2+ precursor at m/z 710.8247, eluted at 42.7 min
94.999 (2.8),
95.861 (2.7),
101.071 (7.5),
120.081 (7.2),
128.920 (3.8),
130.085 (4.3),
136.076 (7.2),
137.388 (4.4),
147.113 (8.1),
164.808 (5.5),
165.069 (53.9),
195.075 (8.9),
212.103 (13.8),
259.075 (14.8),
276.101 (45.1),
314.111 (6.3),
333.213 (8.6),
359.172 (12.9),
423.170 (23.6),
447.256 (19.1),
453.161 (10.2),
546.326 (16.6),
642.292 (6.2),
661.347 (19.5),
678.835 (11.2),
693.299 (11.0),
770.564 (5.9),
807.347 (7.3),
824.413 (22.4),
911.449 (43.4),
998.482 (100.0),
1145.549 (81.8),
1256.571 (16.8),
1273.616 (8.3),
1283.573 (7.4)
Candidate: M[Oxidation]QFSSYDVNSVK (prob. 99%)
Calculated mass: 1419.6340 Da; Mass error: +0.6 ppm; Explained intensity: 78%; Bonds covered: 10 of 11; Source protein: Cleft lip and palate transmembrane protein 1 (Clptm1) protein (TGME49_299110, A0A125YNT7); Species: Toxoplasma gondii; Neutral mass: 1419.635 Da; Order taken from the database: S10-V11
What each peak is:
mz,ion
147.113,y1
333.213,y3
447.256,y4
546.326,y5
661.347,y6
824.413,y7
911.449,y8
998.482,y9
1145.549,y10
1273.616,y11
276.101,b2
423.170,b3
130.085,y1-NH3
1256.571,y11-NH3
212.103,b2-CH4SO
259.075,b2-NH3
359.172,b3-CH4SO
453.161,internal SSYD
101.071,imm Q
120.081,imm F
136.076,imm Y

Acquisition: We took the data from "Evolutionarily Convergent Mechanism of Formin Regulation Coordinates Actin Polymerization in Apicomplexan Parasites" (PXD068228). Material from Toxoplasma gondii ME49 was analysed. Sample details: strain: ME49; extract: in-gel tryptic digest. Proteins were subjected to digestion with trypsin. The peptides were measured on Orbitrap Eclipse.